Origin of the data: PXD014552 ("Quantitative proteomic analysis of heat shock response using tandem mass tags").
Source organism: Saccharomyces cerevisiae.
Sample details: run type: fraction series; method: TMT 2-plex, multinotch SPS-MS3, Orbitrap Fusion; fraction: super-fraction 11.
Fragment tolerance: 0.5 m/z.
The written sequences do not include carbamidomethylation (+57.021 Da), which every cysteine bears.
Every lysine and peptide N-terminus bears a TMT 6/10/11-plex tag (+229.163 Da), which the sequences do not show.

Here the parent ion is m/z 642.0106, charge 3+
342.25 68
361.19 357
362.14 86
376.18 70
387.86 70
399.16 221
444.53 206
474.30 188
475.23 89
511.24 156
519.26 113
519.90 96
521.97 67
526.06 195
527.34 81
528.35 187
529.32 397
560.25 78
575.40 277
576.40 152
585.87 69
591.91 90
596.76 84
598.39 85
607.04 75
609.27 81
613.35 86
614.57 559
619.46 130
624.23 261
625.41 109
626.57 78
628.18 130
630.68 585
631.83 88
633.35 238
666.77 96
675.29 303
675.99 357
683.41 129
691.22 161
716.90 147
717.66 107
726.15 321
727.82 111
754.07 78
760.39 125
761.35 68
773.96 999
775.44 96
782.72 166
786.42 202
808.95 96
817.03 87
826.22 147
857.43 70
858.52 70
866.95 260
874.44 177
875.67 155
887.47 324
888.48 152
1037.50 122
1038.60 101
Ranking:
1) AALECIYNNATLSVR, probability 99%
Modifications: only the fixed ones | Calculated mass: 1923.0087 Da | Intensity explained: 28% | Backbone bonds with an ion: 7 of 14 | Species: Saccharomyces cerevisiae | Observed mass: 1923.010 Da | Order not fixed by the main ion series: A1-C5, N9-A10, S13-R15
Annotation: 361.19 is y(3) | 887.47 is b(6) | 726.15 is b(11)++ | 675.29 is b(10)++ | 575.40 is y(5) | 526.06 is b(7)++ | 474.30 is y(4) | 874.44 is y(8) | 888.48 is b(6) M+1 | 760.39 is y(7) | 1037.50 is y(9) | 519.26 is y(9)++ | 1038.60 is y(9) M+1 | 817.03 is b(13)-H2O++ | 362.14 is y(3) M+1 | 857.43 is y(8)-NH3 | 387.86 is b(5)++ | 761.35 is y(7) M+1